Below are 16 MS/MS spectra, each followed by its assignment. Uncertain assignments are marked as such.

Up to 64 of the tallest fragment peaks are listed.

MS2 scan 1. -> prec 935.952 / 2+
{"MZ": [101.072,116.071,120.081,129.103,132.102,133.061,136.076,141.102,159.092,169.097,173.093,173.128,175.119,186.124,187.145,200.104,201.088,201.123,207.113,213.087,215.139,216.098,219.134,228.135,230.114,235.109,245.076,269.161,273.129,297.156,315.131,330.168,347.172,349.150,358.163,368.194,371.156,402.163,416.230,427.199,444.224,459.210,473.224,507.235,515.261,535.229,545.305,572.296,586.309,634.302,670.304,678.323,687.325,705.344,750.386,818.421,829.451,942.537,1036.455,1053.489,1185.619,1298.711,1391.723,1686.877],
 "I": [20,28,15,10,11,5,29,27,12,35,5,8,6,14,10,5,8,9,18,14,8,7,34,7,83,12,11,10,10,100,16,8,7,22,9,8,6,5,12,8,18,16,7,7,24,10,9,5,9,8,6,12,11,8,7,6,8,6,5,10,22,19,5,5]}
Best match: SFNWYQQVIATNGE(+14.02)SL - possible; SFNWYQQVIATNGE(+14.02)SI - possible
Peak labels, taking the likeliest candidate: 101.072 [immonium Q] | 120.081 [immonium F] | 132.102 [y_1] | 136.076 [immonium Y] | 159.092 [immonium W] | 201.123 [y_2-H2O] | 207.113 [a_2] | 219.134 [y_2] | 235.109 [b_2] | 315.131 [int. NGE(+14.02)] | 349.150 [b_3] | 402.163 [int. NGE(+14.02)S] | 507.235 [a_4] | 535.229 [b_4] | 634.302 [y_6] | 687.325 [y_7-H2O] | 705.344 [y_7] | 818.421 [y_8] | 1036.455 [b_8-NH3] | 1053.489 [b_8]

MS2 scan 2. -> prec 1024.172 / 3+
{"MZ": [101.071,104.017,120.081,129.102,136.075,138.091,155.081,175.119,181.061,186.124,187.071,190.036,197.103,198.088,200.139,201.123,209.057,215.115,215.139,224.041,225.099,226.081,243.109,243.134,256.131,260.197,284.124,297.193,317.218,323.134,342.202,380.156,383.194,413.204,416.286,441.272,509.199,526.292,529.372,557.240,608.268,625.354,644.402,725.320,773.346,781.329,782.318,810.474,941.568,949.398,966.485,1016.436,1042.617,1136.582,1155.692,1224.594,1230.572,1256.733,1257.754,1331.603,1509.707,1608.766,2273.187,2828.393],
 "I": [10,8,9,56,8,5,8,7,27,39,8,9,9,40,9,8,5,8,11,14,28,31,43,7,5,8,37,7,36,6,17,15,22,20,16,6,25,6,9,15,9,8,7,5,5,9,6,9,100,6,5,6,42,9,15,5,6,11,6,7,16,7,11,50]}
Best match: QNPGEVC[+71.0371]PAKW[+31.9898]EEGGETLTPSLDLVGKI - unlikely
Peak labels: 101.071 [a_1] | 155.081 [int. PG] | 186.124 [int. GK] | 187.071 [int. GE] | 200.139 [int. AK] | 201.123 [int. SL] | 215.115 [a_2] | 215.139 [int. TL] | 225.099 [b_2-H2O] | 226.081 [b_2-NH3] | 243.109 [b_2] | 260.197 [y_2] | 284.124 [int. PGE] | 297.193 [int. PAK] | 317.218 [y_3] | 323.134 [b_3-NH3] | 342.202 [int. LDL] | 380.156 [b_4-NH3] | 383.194 [int. PGEV] | 413.204 [int. PSLD] | 416.286 [y_4] | 441.272 [int. LDLV] | 509.199 [b_5-NH3] | 529.372 [y_5] | 557.240 [int. PGEVC[+71.0371]] | 608.268 [b_6-NH3] | 625.354 [int. PSLDLV] | 644.402 [y_6] | 773.346 [int. PAKW[+31.9898]EE] | 781.329 [b_7-H2O] | 782.318 [b_7-NH3] | 941.568 [y_9] | 949.398 [b_17-H2O^2] | 1042.617 [y_10] | 1136.582 [y_21^2] | 1155.692 [y_11] | 1256.733 [y_12] | 2828.393 [y_26]

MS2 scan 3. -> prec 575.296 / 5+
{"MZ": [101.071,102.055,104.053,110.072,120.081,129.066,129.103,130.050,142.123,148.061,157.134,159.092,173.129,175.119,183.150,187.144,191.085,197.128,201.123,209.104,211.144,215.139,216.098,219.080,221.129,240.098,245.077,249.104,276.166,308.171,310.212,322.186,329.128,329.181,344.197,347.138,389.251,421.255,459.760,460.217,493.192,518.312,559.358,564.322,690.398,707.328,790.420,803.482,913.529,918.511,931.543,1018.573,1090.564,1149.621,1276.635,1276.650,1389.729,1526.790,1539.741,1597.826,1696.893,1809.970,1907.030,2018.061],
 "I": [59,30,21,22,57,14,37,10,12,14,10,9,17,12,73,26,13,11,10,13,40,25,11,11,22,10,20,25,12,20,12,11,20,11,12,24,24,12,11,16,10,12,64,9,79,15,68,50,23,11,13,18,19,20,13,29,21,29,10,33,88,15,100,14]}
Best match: LTFTEDEQPIVAHIWGDKPENFRK selected as M+2 - confident
Modified residues: none
Formula: C131H196N34O39
Cleavages seen: 13 of 23
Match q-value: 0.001
Peak labels: 101.071 [immonium Q] | 102.055 [immonium E] | 110.072 [immonium H] | 120.081 [immonium F] | 129.103 [y_1-H2O] | 159.092 [immonium W] | 187.144 [a_2] | 197.128 [b_2-H2O] | 215.139 [b_2] | 308.171 [int. VAH] | 310.212 [int. PIV] | 322.186 [int. AHI] | 344.197 [b_3-H2O] | 421.255 [int. IVAH] | 459.760 [y_7^2] | 493.192 [int. FTED] | 518.312 [int. PIVAH] | 564.322 [y_4] | 707.328 [b_6] | 790.420 [y_6] | 918.511 [y_7] | 1090.564 [y_9] | 1276.650 [y_10] | 1389.729 [y_11] | 1526.790 [y_12] | 1597.826 [y_13] | 1696.893 [y_14] | 1809.970 [y_15] | 1907.030 [y_16] | 2018.061 [y_17-NH3]

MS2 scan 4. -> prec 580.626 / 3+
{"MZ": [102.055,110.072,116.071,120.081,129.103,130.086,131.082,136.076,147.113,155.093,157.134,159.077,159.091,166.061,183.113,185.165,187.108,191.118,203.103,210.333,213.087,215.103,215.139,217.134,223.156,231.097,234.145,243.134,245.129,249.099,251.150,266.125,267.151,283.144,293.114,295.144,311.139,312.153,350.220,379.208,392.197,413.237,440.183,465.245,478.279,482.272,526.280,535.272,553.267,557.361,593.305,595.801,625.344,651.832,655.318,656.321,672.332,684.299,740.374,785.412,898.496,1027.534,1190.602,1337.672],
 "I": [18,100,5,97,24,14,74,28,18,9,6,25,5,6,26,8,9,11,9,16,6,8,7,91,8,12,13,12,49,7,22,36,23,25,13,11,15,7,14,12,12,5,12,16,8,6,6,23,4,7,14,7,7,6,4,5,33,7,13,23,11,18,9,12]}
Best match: SAPFFYEILHSE(+14.02)ASK - probable
Modified residues: methylation on E12
Formula: C82H118N18O24
Cleavages seen: 10 of 14
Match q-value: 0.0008
Peak labels: 102.055 [immonium E] | 110.072 [immonium H] | 120.081 [immonium F] | 129.103 [y_1-H2O] | 130.086 [y_1-NH3] | 131.082 [a_2] | 136.076 [immonium Y] | 147.113 [y_1] | 159.077 [b_2] | 187.108 [int. E(+14.02)A-CO] | 203.103 [int. SE(+14.02)-CO] | 213.087 [int. SE(+14.02)-H2O] | 215.103 [int. E(+14.02)A] | 215.139 [int. EI-CO] | 217.134 [int. PF-CO] | 223.156 [int. LH-CO] | 231.097 [int. SE(+14.02)] | 234.145 [y_2] | 243.134 [int. EI] | 245.129 [int. PF] | 251.150 [int. LH] | 267.151 [int. FF-CO] | 283.144 [int. FY-CO] | 293.114 [int. YE] | 295.144 [int. FF] | 311.139 [int. FY] | 392.197 [int. PFF] | 440.183 [int. FYE] | 535.272 [y_5] | 553.267 [int. FYEI] | 595.801 [y_10^2] | 672.332 [y_6] | 684.299 [int. PFFYE] | 785.412 [y_7] | 898.496 [y_8] | 1027.534 [y_9] | 1190.602 [y_10] | 1337.672 [y_11]

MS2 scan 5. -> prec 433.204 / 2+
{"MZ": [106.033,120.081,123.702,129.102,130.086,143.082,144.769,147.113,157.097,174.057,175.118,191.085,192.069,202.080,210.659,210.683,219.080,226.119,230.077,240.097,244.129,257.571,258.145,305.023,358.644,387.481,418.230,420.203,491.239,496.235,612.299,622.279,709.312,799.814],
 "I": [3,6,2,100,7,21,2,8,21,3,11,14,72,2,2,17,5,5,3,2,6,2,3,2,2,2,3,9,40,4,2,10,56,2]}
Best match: GVSMAC[+71.0371]AR - probable
Peak labels: 129.102 [a_2] | 157.097 [b_2] | 175.118 [y_1] | 191.085 [int. SM-CO] | 219.080 [int. SM] | 226.119 [b_3-H2O] | 244.129 [b_3] | 420.203 [y_3] | 491.239 [y_4] | 622.279 [y_5] | 709.312 [y_6]

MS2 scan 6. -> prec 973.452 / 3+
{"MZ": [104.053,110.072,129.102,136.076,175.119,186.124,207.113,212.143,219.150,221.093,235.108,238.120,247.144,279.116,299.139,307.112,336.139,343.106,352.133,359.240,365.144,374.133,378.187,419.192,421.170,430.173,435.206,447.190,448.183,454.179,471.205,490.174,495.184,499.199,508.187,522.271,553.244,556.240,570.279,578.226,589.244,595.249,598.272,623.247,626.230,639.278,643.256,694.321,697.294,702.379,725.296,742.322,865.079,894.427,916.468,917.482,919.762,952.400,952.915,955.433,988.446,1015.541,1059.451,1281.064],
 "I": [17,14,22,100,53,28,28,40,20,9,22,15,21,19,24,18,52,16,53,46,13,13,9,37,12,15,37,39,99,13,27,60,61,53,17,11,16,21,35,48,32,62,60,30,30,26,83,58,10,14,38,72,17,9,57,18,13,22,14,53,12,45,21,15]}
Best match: no reliable match

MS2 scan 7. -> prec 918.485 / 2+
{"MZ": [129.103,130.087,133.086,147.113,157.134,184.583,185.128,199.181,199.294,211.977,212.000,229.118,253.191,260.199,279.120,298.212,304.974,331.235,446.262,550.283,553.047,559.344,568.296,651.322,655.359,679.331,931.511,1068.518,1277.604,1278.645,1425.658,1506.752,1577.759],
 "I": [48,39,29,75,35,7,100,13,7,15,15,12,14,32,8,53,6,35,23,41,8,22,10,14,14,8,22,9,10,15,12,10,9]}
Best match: IAILDEIDSGLDIDALK + a sodium ion in place of a proton (+21.982 Da) (site open) - probable
Peak labels: 129.103 [y_1-H2O] | 130.087 [y_1-NH3] | 147.113 [y_1] | 157.134 [a_2] | 185.128 [b_2] | 229.118 [int. LD] | 260.199 [y_2] | 298.212 [b_3] | 331.235 [y_3] | 446.262 [y_4] | 559.344 [y_5] | 655.359 [b_6] | 931.511 [y_9] | 1068.518 [y_10] | 1277.604 [b_12] | 1425.658 [y_13]

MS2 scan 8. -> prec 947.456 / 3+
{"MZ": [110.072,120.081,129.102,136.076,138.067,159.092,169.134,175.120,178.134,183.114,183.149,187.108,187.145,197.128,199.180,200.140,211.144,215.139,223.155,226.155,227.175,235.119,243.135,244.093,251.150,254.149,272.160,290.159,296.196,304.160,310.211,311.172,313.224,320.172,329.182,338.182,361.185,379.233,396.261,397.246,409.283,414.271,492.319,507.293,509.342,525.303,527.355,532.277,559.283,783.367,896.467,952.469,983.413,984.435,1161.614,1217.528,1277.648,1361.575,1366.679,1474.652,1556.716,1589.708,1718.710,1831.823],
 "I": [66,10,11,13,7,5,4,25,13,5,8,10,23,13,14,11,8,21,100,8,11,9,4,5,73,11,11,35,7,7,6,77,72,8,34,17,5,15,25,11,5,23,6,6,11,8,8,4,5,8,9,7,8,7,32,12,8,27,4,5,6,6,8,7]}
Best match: none found

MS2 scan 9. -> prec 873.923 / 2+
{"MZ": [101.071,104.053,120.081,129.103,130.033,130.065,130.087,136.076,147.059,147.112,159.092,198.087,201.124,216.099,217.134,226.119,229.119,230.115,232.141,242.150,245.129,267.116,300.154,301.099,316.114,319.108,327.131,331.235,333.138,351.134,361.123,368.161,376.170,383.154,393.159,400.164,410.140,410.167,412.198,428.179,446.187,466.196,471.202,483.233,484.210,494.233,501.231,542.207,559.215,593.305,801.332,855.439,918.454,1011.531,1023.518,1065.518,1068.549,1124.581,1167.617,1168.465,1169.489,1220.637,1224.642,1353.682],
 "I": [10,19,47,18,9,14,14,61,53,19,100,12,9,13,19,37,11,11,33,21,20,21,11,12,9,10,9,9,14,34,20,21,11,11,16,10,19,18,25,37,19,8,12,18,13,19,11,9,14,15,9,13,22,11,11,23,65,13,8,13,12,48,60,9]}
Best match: FAC[+71.0371]EGVGGVYVVFDGR selected as M+1 - probable
Peak labels: 120.081 [immonium F] | 136.076 [immonium Y] | 232.141 [y_2] | 393.159 [b_3] | 494.233 [y_4] | 593.305 [y_5] | 855.439 [y_7] | 1011.531 [y_9] | 1068.549 [y_10] | 1167.617 [y_11] | 1224.642 [y_12] | 1353.682 [y_13]

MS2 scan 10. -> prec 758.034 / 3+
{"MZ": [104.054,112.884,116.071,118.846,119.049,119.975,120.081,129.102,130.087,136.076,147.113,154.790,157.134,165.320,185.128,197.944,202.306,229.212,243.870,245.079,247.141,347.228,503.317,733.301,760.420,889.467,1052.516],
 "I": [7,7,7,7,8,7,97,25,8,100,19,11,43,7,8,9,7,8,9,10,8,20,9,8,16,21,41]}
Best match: AIDESTIDEFVYENE(+14.02)GVSLK - possible
Peak labels: 120.081 [immonium F] | 129.102 [y_1-H2O] | 130.087 [y_1-NH3] | 136.076 [immonium Y] | 147.113 [y_1] | 157.134 [a_2] | 185.128 [b_2] | 245.079 [int. DE] | 347.228 [y_3] | 503.317 [y_5] | 760.420 [y_7] | 889.467 [y_8] | 1052.516 [y_9]

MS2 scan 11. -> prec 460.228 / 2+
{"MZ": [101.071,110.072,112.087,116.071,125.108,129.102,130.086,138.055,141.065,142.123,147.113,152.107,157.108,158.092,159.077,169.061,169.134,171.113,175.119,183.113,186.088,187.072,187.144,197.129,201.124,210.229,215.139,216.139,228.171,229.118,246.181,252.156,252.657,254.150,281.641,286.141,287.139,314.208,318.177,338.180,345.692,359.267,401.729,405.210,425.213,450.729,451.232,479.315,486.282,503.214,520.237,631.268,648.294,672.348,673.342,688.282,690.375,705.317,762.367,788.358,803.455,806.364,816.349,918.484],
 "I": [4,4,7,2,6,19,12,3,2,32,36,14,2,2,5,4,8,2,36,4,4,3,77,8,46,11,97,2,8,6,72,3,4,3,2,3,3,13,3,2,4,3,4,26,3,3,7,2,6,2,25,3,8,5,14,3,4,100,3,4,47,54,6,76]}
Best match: LTGQDSE(+14.02)R - probable
Modified residues: methylation on E7
Formula: C36H62N12O16
Cleavages seen: 7 of 7
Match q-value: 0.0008
Peak labels: 101.071 [immonium Q] | 112.087 [immonium R-NH3] | 141.065 [int. TG-H2O] | 157.108 [y_1-H2O] | 158.092 [y_1-NH3] | 159.077 [int. TG] | 175.119 [y_1] | 186.088 [int. GQ] | 187.144 [a_2] | 197.129 [b_2-H2O] | 215.139 [b_2] | 254.150 [b_3-H2O] | 318.177 [y_2] | 405.210 [y_3] | 503.214 [y_4-NH3] | 520.237 [y_4] | 631.268 [y_5-NH3] | 648.294 [y_5] | 705.317 [y_6] | 788.358 [y_7-H2O] | 806.364 [y_7]

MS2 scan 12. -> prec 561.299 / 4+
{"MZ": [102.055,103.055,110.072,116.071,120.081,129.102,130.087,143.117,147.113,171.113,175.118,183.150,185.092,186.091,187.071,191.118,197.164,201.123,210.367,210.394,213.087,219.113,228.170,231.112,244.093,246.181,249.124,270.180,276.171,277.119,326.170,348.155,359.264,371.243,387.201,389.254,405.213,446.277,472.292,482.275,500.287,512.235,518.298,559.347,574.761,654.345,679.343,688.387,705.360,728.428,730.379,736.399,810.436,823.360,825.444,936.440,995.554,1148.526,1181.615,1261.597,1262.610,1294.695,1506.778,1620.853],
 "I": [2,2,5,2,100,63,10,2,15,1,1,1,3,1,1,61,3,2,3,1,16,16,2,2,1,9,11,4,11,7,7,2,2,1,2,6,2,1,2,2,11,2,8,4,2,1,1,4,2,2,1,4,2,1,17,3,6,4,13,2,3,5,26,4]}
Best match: AFEFKLPDIGEGIHEGE(+14.02)IVK - probable
Modified residues: methylation on E17
Formula: C104H160N24O31
Cleavages seen: 14 of 19
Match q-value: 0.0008
Peak labels: 102.055 [immonium E] | 110.072 [immonium H] | 120.081 [immonium F] | 129.102 [y_1-H2O] | 130.087 [y_1-NH3] | 143.117 [int. IG-CO] | 147.113 [y_1] | 171.113 [int. IG] | 185.092 [int. PD-CO] | 187.071 [int. GE] | 191.118 [a_2] | 213.087 [int. PD] | 219.113 [b_2] | 228.170 [y_2-H2O] | 244.093 [int. GEG] | 246.181 [y_2] | 249.124 [int. FE-CO] | 276.171 [int. FK] | 277.119 [int. FE] | 326.170 [int. LPD] | 348.155 [b_3] | 359.264 [y_3] | 387.201 [int. EFK-H2O] | 389.254 [int. FKL] | 405.213 [int. EFK] | 512.235 [int. PDIGE] | 518.298 [int. EFKL] | 559.347 [y_5] | 688.387 [y_6] | 705.360 [y_13^2] | 736.399 [b_6] | 810.436 [y_15^2] | 825.444 [y_7] | 995.554 [y_9] | 1181.615 [y_11] | 1294.695 [y_12] | 1506.778 [y_14]

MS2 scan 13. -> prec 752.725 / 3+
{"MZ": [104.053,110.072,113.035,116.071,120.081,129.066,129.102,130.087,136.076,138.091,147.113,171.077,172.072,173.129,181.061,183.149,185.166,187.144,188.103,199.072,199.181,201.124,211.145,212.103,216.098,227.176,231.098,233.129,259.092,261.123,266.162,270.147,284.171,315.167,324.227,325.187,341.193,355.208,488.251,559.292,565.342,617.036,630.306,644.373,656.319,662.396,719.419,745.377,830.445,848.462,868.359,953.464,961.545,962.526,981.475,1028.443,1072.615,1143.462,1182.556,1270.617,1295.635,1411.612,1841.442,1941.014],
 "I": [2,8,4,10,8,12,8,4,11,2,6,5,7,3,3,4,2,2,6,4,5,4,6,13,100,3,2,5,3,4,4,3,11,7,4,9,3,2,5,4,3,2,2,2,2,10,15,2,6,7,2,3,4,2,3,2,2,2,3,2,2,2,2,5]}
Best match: TNVPNIYAIGDIIEGPPLAHK and an aluminium ion in place of three protons (+23.958 Da), position not fixed by the fragments - probable
Peak labels: 110.072 [immonium H] | 129.102 [y_1-H2O] | 130.087 [y_1-NH3] | 136.076 [immonium Y] | 147.113 [y_1] | 183.149 [int. PL-CO] | 188.103 [a_2] | 199.072 [b_2-NH3] | 199.181 [int. II-CO] | 211.145 [int. PL] | 212.103 [int. PN] | 216.098 [b_2] | 227.176 [int. II] | 266.162 [y_2-H2O] | 284.171 [y_2] | 315.167 [b_3] | 325.187 [int. PNI] | 355.208 [y_3] | 488.251 [int. PNIY] | 565.342 [y_5] | 662.396 [y_6] | 719.419 [y_7] | 830.445 [y_8-H2O] | 848.462 [y_8] | 961.545 [y_9] | 1295.635 [b_12]

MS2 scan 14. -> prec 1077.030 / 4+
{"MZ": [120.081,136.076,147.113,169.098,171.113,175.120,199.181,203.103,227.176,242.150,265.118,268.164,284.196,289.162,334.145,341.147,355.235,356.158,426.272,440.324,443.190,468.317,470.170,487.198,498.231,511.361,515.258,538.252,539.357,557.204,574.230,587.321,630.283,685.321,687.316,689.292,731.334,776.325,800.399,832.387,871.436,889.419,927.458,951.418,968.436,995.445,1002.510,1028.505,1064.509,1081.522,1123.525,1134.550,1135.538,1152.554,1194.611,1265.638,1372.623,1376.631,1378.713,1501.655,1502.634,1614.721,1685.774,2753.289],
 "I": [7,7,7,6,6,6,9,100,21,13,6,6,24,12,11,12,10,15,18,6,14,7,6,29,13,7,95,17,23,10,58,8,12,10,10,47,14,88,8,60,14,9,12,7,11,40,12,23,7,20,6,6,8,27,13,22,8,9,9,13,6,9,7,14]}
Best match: LLVSC[+71.0371]PDQPGIVSAVSAFLFEHGANIIESNQYTTDPEGGR selected as M+2 - probable
Peak labels: 120.081 [immonium F] | 136.076 [immonium Y] | 175.120 [y_1] | 199.181 [a_2] | 227.176 [b_2] | 268.164 [int. PGI] | 289.162 [y_3] | 341.147 [int. PDQ] | 498.231 [y_9^2] | 515.258 [y_5] | 587.321 [b_5] | 630.283 [y_6] | 731.334 [y_7] | 832.387 [y_8] | 889.419 [y_24^3] | 927.458 [b_8] | 995.445 [y_9] | 1064.509 [b_10-NH3] | 1081.522 [b_10] | 1194.611 [b_11] | 2753.289 [y_25]

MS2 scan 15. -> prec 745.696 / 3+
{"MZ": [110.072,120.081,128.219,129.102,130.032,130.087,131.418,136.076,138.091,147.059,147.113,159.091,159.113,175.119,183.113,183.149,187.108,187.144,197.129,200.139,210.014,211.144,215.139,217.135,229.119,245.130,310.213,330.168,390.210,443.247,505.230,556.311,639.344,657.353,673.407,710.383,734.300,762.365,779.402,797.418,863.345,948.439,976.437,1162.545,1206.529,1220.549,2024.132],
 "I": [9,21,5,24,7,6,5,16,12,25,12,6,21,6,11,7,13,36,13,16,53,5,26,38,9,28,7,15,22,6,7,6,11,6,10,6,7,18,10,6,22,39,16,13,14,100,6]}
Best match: QVVSAATAC[+71.0371]IPFLENDD[+14.0157]SNR - unlikely; QVVSAATAC[+71.0371]IPFLENDDSNR[+14.0157] - unlikely
Peak labels, taking the likeliest candidate: 120.081 [immonium F] | 175.119 [y_1] | 200.139 [a_2] | 505.230 [y_4] | 556.311 [b_6] | 639.344 [b_7-H2O] | 657.353 [b_7] | 710.383 [b_8-H2O] | 734.300 [y_6] | 863.345 [y_7] | 976.437 [y_8] | 1220.549 [y_10]

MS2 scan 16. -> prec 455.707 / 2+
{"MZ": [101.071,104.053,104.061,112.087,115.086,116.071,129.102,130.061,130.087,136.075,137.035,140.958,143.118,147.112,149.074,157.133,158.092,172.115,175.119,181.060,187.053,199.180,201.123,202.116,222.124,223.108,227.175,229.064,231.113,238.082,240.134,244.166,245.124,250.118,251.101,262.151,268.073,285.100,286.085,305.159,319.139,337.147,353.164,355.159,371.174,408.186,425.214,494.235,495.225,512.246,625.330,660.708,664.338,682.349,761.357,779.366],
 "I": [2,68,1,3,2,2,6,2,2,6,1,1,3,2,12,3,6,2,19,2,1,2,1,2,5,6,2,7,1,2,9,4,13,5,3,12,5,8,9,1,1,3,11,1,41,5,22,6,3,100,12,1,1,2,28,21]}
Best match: MN(-17.03)GLSYSR - likely
Peak labels: 104.053 [immonium M] | 112.087 [immonium R-NH3] | 136.075 [immonium Y] | 158.092 [y_1-NH3] | 175.119 [y_1] | 201.123 [int. LS] | 223.108 [int. SY-CO] | 229.064 [b_2] | 245.124 [y_2-NH3] | 251.101 [int. SY] | 262.151 [y_2] | 268.073 [b_3-H2O] | 286.085 [b_3] | 355.159 [int. N(-17.03)GLS] | 408.186 [y_3-NH3] | 425.214 [y_3] | 494.235 [y_4-H2O] | 512.246 [y_4] | 625.330 [y_5] | 664.338 [y_6-H2O] | 682.349 [y_6] | 761.357 [y_7-H2O] | 779.366 [y_7]

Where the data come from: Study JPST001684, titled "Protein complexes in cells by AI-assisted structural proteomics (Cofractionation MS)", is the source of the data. The sample was sourced from Bacillus subtilis subsp. subtilis str. 168. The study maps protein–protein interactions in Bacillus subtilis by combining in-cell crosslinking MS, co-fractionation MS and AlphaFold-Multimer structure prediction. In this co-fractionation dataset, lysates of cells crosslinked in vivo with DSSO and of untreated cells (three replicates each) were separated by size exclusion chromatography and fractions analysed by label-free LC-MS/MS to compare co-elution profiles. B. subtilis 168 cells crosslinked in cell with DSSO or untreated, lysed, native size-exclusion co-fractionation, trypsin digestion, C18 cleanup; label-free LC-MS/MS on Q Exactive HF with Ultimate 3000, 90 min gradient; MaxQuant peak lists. Digestion of the proteins employed trypsin.